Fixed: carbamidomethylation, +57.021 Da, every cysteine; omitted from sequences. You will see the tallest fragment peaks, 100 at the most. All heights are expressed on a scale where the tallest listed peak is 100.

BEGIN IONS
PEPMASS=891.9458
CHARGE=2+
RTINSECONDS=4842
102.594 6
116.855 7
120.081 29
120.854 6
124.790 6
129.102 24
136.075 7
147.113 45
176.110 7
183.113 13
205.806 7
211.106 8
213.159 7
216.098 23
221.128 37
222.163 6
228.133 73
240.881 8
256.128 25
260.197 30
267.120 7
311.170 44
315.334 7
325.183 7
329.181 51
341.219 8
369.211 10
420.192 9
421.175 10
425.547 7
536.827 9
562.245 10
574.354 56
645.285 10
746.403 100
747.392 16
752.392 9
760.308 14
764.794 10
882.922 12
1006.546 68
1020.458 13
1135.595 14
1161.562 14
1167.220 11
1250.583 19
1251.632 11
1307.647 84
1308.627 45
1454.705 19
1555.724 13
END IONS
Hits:
#1 LNTFGDELFGDSQVLK, probability 0.99
Modifications: none
Chemical formula: C80H123N19O27
Calculated monoisotopic mass: 1781.8836 Da
Intensity explained: 65%
Bonds covered: 9 of 15
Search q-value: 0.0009
Protein match: Laminin subunit gamma-1 (LanB2, P15215)
Measured neutral mass: 1781.877 Da
Order not shown by the fragments: L1-N2, G5-D6, L8-F9, G10-D11, S12-V14
Peak annotations: 120.081 is F immonium, 129.102 is y1-H2O, 147.113 is y1, 211.106 is b2-NH3, 213.159 is internal VL, 216.098 is internal NT, 228.133 is b2, 260.197 is y2, 311.170 is b3-H2O, 329.181 is b3, 341.219 is internal QVL, 574.354 is y5, 746.403 is y7, 760.308 is b7-NH3, 1006.546 is y9, 1020.458 is b9-NH3, 1135.595 is y10, 1307.647 is y12, 1454.705 is y13

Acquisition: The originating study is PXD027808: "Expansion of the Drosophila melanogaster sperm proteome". In terms of species, the sample is from Drosophila melanogaster. The sample: strain: w1118; material: sperm from seminal vesicles; time: 7 days old; medium: cornmeal medium. Enzyme: trypsin. The instrument was Q Exactive.